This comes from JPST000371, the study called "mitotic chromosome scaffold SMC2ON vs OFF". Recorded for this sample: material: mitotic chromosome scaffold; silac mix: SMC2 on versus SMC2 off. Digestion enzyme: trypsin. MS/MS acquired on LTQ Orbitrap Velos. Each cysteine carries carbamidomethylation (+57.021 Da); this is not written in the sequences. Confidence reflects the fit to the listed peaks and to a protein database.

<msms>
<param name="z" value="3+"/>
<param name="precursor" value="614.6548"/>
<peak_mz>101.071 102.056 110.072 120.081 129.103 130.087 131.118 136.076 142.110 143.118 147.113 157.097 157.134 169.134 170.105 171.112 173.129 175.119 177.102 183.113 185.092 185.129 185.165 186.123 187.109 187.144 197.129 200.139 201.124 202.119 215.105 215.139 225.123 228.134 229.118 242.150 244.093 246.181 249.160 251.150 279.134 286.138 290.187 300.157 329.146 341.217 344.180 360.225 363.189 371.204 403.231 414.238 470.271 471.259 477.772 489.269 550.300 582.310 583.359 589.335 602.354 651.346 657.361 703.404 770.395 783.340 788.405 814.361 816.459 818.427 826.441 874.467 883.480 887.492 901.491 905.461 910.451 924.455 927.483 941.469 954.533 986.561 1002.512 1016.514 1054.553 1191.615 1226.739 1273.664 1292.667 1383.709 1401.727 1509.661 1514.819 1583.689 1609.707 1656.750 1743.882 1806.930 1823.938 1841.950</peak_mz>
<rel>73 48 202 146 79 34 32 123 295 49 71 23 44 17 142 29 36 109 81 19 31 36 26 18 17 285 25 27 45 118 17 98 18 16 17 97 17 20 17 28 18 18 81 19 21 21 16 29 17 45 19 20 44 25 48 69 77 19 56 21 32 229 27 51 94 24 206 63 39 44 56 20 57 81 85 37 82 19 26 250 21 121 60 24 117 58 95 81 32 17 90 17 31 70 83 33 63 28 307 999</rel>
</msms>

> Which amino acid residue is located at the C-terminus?
It is arginine (R).

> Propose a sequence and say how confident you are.
RVDVLQDDLHTFVER
P(correct): 99%

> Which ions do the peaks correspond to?
- Imm-Q, 101.071
- Imm-E, 102.056
- Imm-H, 110.072
- b2-NH3^2, 120.081
- y1, 175.119
- b3-H2O^2, 177.102
- y3^2, 202.119
- internal VLQ, 341.217
- b3, 371.204
- y3, 403.231
- b4, 470.271
- y4, 550.300
- b5, 583.359
- y5, 651.346
- y6-H2O, 770.395
- y6, 788.405
- b7, 826.441
- y7-H2O, 883.480
- y7, 901.491
- b8, 941.469
- y8, 1016.514
- b9, 1054.553
- b10, 1191.615
- b11, 1292.667
- prec, 1841.950

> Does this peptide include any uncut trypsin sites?
1, after R1.

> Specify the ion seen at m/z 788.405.
It is y6 at m/z 788.405: the last 6 residues (HTFVER), charge 1+.